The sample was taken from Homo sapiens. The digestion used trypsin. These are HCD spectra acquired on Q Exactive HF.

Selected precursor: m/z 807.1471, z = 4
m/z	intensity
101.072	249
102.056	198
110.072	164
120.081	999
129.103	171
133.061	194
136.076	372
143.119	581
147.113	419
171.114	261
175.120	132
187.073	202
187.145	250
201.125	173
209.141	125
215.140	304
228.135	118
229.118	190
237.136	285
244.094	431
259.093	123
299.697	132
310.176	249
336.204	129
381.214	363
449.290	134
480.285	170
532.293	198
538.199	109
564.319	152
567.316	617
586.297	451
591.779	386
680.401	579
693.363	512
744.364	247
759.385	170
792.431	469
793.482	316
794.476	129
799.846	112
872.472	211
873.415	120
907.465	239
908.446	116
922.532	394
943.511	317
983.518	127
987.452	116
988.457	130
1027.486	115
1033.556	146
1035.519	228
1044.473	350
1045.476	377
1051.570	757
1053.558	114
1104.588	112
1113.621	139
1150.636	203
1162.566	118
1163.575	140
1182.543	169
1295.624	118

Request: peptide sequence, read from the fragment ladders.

The uncharged mass of the precursor at m/z 807.1471 (4+) is 3224.559 Da.

In the y series, reading runs from the C-terminus and begins at water plus a proton (19.018):
y1 147.113: +128.095 = K
y2 310.176: +163.063 = Y
y3 381.214: +71.038 = A
y4 480.285: +99.071 = V
y5 567.316: +87.031 = S
y6 680.401: +113.085 = L/I
y7 793.482: +113.081 = L/I
y8 922.532: +129.050 = E
y9 1051.570: +129.038 = E
y10 1150.636: +99.066 = V
Delta (MH+ - last y): 2074.93 = a gap, not read here

b series, N-terminal residue first, counted from a proton (1.007):
b2 237.136: +236.129 = a gap consistent with H + V
b3 336.204: +99.068 = V
b4 449.290: +113.086 = L/I
b5 564.319: +115.029 = D
b6 693.363: +129.044 = E
b7 792.431: +99.068 = V
b8 907.465: +115.034 = D
b9 1035.519: +128.054 = Q
b10 1182.543: +147.024 = M(+15.99)
b11 1295.624: +113.081 = L/I

b 1295.624 plus y 1150.636 differs from the neutral mass plus two protons by 780.31 = a gap, not read here

These steps get as far as [236.129]VLDEVDQM(+15.99)L[780.31]VEELLSVAYK, leaving the gaps open. Mass does not tell L from I, so L stands for either.

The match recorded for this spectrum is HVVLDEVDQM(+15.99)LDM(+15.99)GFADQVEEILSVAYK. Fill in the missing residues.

HV accounts for the 236.129 gap (calc. 236.127).
DM(+15.99)GFADQ accounts for the 780.31 gap (calc. 780.275).
Its calculated mass is 3224.526 Da, and the precursor gives 3224.559.

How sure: 0.99
Marked peaks:
147.113 → y1 +K
310.176 → y2 +Y
381.214 → y3 +A
480.285 → y4 +V
567.316 → y5 +S
680.401 → y6 +L
793.482 → y7 +I
922.532 → y8 +E
1051.570 → y9 +E
1150.636 → y10 +V
908.446 → y16++
237.136 → b2 +HV
336.204 → b3 +V
449.290 → b4 +L
564.319 → b5 +D
693.363 → b6 +E
792.431 → b7 +V
907.465 → b8 +D
1035.519 → b9 +Q
1182.543 → b10 +M(+15.99)
591.779 → b10++
1295.624 → b11 +L
129.103 → y1-H2O
1033.556 → y9-H2O
209.141 → a2
143.119 → VA-CO internal
171.114 → VA internal
187.073 → AD internal
201.125 → LS internal
228.135 → QV internal
229.118 → LD internal
244.094 → DQ internal
259.093 → EE internal
101.072 → Q immonium
102.056 → E immonium
110.072 → H immonium
120.081 → F immonium
136.076 → Y immonium